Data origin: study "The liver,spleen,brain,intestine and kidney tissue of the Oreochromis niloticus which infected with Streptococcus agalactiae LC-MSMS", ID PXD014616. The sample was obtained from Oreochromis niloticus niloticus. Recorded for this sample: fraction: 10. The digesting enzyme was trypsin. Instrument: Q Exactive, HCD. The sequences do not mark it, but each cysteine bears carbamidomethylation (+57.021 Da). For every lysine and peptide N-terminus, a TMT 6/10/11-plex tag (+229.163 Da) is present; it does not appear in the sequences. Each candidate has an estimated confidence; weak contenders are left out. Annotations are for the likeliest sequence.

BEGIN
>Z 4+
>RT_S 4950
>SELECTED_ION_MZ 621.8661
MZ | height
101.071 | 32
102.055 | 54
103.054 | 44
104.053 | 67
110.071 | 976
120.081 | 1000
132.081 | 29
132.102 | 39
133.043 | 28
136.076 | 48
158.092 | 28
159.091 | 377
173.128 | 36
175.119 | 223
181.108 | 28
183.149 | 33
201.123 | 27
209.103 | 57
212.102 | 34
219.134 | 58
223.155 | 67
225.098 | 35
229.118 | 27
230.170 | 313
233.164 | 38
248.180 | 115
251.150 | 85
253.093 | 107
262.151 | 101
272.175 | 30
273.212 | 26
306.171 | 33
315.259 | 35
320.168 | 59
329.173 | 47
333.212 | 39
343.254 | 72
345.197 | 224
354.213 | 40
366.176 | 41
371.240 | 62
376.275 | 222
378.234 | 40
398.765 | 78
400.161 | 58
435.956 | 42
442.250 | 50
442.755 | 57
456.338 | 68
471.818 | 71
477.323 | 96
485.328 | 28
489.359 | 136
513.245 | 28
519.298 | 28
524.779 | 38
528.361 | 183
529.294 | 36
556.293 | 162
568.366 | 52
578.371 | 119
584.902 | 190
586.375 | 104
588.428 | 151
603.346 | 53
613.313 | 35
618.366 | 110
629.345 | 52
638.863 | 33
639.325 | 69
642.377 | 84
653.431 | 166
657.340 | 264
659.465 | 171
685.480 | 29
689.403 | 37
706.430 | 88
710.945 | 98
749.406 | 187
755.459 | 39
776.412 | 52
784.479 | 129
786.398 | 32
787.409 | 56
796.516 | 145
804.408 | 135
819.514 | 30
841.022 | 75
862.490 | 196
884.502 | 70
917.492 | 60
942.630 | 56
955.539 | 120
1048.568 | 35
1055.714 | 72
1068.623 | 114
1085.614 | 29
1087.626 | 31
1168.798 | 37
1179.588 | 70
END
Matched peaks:
y1 +R 175.119
y3 +PV 371.240
y6 +TLK 942.630
y6 2+ 471.818
y7 +L 1055.714
y7 2+ 528.361
y8 +L 1168.798
y8 2+ 584.902
y9 2+ +H 653.431
y9 3+ 435.956
y10 2+ +D 710.945
y11 2+ +F 784.479
y12 2+ +L 841.022
b1 +D 345.197
b2 +P 442.250
b3 +N 556.293
b4 +T 657.340
b5 +F 804.408
b6 +L 917.492
b8 +FD 1179.588
y1-NH3 158.092
y3-NH3 354.213
b4-H2O 639.325
b5-H2O 786.398
a4 629.345
a5 776.412
internal-PN 212.102
internal-HL-CO 223.155
internal-DH-CO 225.098
internal-HL 251.150
internal-DH 253.093
internal-DHL 366.176
internal-FDH 400.161
internal-LFDH 513.245
internal-LTLK 685.480
H immonium 110.071
F immonium 120.081
whole tag 230.170
Suggested sequence: DPNTFLFDHLLTLKPVR (0.99)
Precursor error: +1.9 ppm
Explained intensity: 55%
Cleavages seen: 13 of 16
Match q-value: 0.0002
Order taken from the database: T12-K14, P15-V16